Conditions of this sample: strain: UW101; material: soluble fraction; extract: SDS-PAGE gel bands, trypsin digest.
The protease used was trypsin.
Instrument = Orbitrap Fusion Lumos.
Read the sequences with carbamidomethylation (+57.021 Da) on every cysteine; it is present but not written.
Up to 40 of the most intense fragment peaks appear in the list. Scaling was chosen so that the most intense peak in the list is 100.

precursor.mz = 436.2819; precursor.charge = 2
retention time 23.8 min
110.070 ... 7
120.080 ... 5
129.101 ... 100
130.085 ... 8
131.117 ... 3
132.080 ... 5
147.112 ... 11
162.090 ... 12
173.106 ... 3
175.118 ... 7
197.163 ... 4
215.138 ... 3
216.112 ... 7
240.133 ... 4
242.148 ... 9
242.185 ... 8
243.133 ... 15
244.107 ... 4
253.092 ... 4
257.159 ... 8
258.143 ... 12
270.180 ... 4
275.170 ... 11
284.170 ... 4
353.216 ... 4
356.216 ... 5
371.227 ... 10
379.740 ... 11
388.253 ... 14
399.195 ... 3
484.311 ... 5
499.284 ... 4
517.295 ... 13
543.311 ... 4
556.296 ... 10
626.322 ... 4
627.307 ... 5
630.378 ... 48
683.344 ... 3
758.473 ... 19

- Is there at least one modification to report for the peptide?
  No modifications to list.

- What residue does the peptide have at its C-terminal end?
  Lysine, K.

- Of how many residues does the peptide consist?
  7 residues.

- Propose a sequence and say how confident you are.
  IKIEIQK
How sure: high, 90%

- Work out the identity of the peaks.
  129.101,y1-H2O
630.378,y5
758.473,y6
243.133,IE internal
388.253,y3
517.295,y4
258.143,y2-NH3
147.112,y1
379.740,y6^2
275.170,y2
371.227,y3-NH3
242.148,IQ internal
130.085,y1-NH3
242.185,b2
257.159,y2-H2O
356.216,IEI internal
484.311,b4
499.284,y4-H2O
215.138,IE-CO internal